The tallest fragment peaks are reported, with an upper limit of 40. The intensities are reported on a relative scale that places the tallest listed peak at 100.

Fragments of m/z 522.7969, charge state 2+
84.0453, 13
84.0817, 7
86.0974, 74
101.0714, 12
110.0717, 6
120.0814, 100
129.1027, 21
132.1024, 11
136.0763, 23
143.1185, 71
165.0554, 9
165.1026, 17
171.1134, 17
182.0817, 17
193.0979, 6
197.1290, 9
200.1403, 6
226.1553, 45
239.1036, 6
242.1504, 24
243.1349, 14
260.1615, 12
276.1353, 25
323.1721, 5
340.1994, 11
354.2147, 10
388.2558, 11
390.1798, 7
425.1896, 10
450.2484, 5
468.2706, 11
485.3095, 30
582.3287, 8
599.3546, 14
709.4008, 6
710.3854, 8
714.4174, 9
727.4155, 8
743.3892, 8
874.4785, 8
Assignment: GLFQNPKQI
ID confidence: very strong
Modified residues: none
Molecular formula: C48H77N13O13
Calculated monoisotopic mass: 1043.5764 Da
Error: +2.7 ppm
Matched intensity: 76%
Bonds covered: 7 of 8
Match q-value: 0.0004
Protein match: Copper chaperone for superoxide dismutase (CCS, O14618)
Residues: 235-243
Species: Homo sapiens
Observed mass: 1043.579 Da
Fragment annotation:
* 84.05 = Imm-Q-NH3
* 84.08 = Imm-K-NH3
* 86.10 = Imm-L/I
* 101.07 = Imm-Q
* 120.08 = Imm-F
* 132.10 = y1
* 143.12 = a2
* 171.11 = b2
* 226.16 = internal-PK
* 242.15 = y2-H2O
* 243.13 = y2-NH3
* 260.16 = y2
* 276.14 = internal-FQ
* 340.20 = internal-NPK
* 354.21 = internal-PKQ
* 388.26 = y3
* 390.18 = internal-FQN
* 485.31 = y4
* 582.33 = y5-NH3
* 599.35 = y5
* 710.39 = y6-NH3
* 727.42 = y6
* 874.48 = y7

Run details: This one is from Homo sapiens. Experimental condition: extract: MHC class I immunoprecipitated peptides. These peptides were analyzed without prior protease digestion. MS/MS acquired on orbitrap.